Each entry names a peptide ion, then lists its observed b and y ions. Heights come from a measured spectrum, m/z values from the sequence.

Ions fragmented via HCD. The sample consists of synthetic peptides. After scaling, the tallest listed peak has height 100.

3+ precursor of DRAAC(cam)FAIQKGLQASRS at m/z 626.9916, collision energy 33
1. 106.050 (5) y1
2. 262.151 (2) y2
3. 272.135 (3) b2
4. 287.624 (5) b5^2
5. 349.183 (5) y3
6. 361.158 (10) b6^2
7. 396.677 (23) b7^2
8. 414.210 (3) b4
9. 420.220 (15) y4
10. 423.743 (18) y8^2
11. 453.219 (2) b8^2
12. 487.773 (5) y9^2
13. 544.315 (5) y10^2
14. 548.279 (24) y5
15. 574.240 (15) b5
16. 579.833 (2) y11^2
17. 581.295 (2) b10^2
18. 609.806 (10) b11^2
19. 661.363 (18) y6
20. 666.348 (3) b12^2
21. 718.384 (100) y7
22. 721.309 (21) b6
23. 792.346 (61) b7
24. 804.420 (3) y15^2
25. 846.479 (44) y8
26. 905.430 (37) b8
27. 974.538 (24) y9
28. 1033.488 (23) b9
29. 1087.622 (3) y10

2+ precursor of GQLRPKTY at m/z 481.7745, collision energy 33
1. 182.081 (53) y1
2. 186.087 (52) b2
3. 283.129 (52) y2
4. 391.238 (56) b7^2
5. 455.272 (48) b4
6. 508.277 (17) y4
7. 664.378 (27) y5
8. 680.420 (100) b6
9. 777.462 (53) y6
10. 781.468 (11) b7

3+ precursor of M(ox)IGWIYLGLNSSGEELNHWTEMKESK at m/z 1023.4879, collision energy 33
1. 147.113 (19) y1
2. 234.145 (26) y2
3. 261.127 (100) b2
4. 318.148 (92) b3
5. 363.187 (23) y3
6. 491.282 (24) y4
7. 504.228 (49) b4
8. 617.312 (22) b5
9. 622.323 (25) y5
10. 751.365 (19) y6
11. 852.413 (38) y7
12. 946.428 (15) y16^2
13. 1038.492 (43) y8
14. 1088.502 (43) y19^2
15. 1145.044 (25) y20^2
16. 1175.551 (17) y9
17. 1226.576 (14) y21^2
18. 1283.118 (14) y22^2
19. 1289.594 (11) y10
20. 1402.678 (12) y11
21. 1717.785 (10) y14

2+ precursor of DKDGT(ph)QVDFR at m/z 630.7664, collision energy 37
1. 175.119 (16) y1
2. 244.129 (10) b2
3. 322.187 (100) y2
4. 359.156 (10) b3
5. 437.214 (7) y3
6. 536.283 (7) y4
7. 573.253 (2) y9^2
8. 664.341 (11) y5

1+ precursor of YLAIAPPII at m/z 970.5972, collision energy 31
1. 245.186 (2) y2
2. 277.155 (5) b2
3. 342.239 (10) y3
4. 348.192 (12) b3
5. 439.292 (100) y4
6. 461.276 (2) b4
7. 510.329 (4) y5

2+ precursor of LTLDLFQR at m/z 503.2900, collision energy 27
1. 175.119 (5) y1
2. 215.139 (41) b2
3. 303.178 (6) y2
4. 396.224 (7) y6^2
5. 443.250 (7) b4
6. 446.748 (3) y7^2
7. 450.246 (21) y3
8. 563.330 (27) y4
9. 678.357 (59) y5
10. 791.441 (100) y6
11. 892.489 (35) y7

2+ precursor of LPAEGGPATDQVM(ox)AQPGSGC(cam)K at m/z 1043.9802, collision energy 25
1. 211.144 (2) b2
2. 282.181 (2) b3
3. 307.143 (2) y2
4. 364.165 (6) y3
5. 411.224 (10) b4
6. 451.197 (3) y4
7. 468.245 (4) b5
8. 508.218 (3) y5
9. 525.267 (9) b6
10. 605.271 (100) y6
11. 693.357 (7) b8
12. 733.330 (8) y7
13. 781.851 (10) y15^2
14. 794.404 (5) b9
15. 804.367 (9) y8
16. 810.361 (6) y16^2
17. 838.872 (10) y17^2
18. 903.393 (11) y18^2
19. 909.431 (12) b10
20. 938.912 (7) y19^2
21. 951.402 (13) y9
22. 987.438 (32) y20^2
23. 1037.490 (5) b11
24. 1050.471 (6) y10
25. 1136.558 (10) b12
26. 1178.529 (11) y11
27. 1283.594 (5) b13
28. 1293.556 (9) y12
29. 1354.631 (7) b14
30. 1394.604 (8) y13
31. 1482.689 (43) b15
32. 1562.694 (10) y15
33. 1619.715 (6) y16
34. 1676.737 (8) y17
35. 1723.796 (2) b18
36. 1805.779 (2) y18
37. 1876.816 (3) y19